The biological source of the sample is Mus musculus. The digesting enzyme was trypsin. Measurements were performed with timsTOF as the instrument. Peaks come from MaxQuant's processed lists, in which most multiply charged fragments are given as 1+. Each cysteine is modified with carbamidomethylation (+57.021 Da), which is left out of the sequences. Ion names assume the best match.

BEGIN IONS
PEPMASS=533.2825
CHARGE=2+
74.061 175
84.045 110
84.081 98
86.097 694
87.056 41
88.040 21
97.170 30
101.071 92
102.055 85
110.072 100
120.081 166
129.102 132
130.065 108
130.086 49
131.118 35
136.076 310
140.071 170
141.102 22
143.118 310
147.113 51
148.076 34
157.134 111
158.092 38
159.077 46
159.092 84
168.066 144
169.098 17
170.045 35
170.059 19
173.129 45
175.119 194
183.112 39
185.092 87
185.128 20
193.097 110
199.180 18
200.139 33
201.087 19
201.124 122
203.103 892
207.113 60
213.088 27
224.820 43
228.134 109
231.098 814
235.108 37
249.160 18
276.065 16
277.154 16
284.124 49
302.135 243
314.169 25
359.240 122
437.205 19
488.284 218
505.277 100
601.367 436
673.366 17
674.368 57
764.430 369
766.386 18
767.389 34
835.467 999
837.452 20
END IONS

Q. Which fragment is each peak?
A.
m/z 835.467: y7+
m/z 203.103: a2+
m/z 231.098: b2+
m/z 86.097: imm(L/I)
m/z 601.367: y5+
m/z 764.430: y6+
m/z 136.076: imm(Y)
m/z 302.135: b3+
m/z 488.284: y4+
m/z 175.119: y1+
m/z 74.061: a1+
m/z 359.240: y3+
m/z 157.134: internal AI-CO
m/z 84.045: imm(E-H2O)
m/z 102.055: imm(E)
m/z 207.113: internal AY-CO
m/z 284.124: b3-H2O+
m/z 158.092: y1-NH3+
m/z 235.108: internal AY
m/z 213.088: b2-H2O+
m/z 314.169: internal LEA
m/z 185.128: internal AI
m/z 201.087: internal EA
m/z 249.160: internal YL-CO
m/z 277.154: internal YL

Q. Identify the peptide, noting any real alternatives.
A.
* TEAYLEAIR 0.99

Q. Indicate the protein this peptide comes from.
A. Secretogranin-3 (Scg3, P47867), residues 408 to 416.

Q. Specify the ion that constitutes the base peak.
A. The peak at m/z 835.467 comes from y7+, that is, the last 7 residues (AYLEAIR), charge 1+.